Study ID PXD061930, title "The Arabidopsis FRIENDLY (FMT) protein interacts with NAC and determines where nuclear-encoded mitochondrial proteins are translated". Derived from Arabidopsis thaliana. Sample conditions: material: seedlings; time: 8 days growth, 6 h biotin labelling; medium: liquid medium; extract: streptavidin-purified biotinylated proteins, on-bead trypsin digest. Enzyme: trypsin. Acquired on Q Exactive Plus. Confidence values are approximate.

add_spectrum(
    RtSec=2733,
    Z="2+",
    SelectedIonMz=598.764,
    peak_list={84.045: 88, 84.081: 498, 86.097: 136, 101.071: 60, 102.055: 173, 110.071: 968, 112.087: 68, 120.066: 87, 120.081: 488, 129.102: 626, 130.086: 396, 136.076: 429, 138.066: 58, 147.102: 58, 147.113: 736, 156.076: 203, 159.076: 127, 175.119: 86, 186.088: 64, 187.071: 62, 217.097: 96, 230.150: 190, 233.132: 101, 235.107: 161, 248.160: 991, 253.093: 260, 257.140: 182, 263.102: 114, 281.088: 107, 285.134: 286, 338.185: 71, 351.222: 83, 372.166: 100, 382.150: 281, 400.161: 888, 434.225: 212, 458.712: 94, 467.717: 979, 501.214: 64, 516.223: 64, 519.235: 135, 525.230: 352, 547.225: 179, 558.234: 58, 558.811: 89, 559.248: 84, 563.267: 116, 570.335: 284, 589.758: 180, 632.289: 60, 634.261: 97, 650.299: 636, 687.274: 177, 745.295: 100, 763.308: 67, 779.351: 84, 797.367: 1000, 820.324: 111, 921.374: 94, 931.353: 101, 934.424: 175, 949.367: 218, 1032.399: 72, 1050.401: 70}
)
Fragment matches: y1 +K (147.113), y2 +T (248.160), y4 +GE (434.225), y5 +E (563.267), y6 +S (650.299), y7 +F (797.367), y8 +H (934.424), y8²⁺ (467.717), y9²⁺ +D (525.230), b2 +FD (263.102), b3 +H (400.161), b4 +F (547.225), b5 +S (634.261), b6 +E (763.308), b7 +G (820.324), b8 +E (949.367), y1-H2O (129.102), y1-NH3 (130.086), y2-H2O (230.150), y6-H2O (632.289), y7-H2O (779.351), y8-H2O²⁺ (458.712), y9-H2O²⁺ (516.223), b6-H2O (745.295), b8-H2O (931.353), b9-H2O (1032.399), a2 (235.107), a3 (372.166), a4 (519.235), a8 (921.374), precursor-H2O²⁺ (589.758), int EG-CO (159.076), int EG (187.071), int DH (253.093), int HF-CO (257.140), int HF (285.134), immonium E-H2O (84.045), immonium K-NH3 (84.081), immonium E (102.055), immonium H (110.071), immonium F (120.081)
Assignment: FDHFSEGETK 0.99
Mods: none; Theoretical neutral mass: 1195.5146 Da; Matched intensity: 82%; Bonds covered: 9 of 9; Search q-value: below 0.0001; Source protein: V-type proton ATPase subunit D (VHA-D, Q9XGM1); Location: 111-120; Taxon: Arabidopsis thaliana; Precursor neutral mass: 1195.513 Da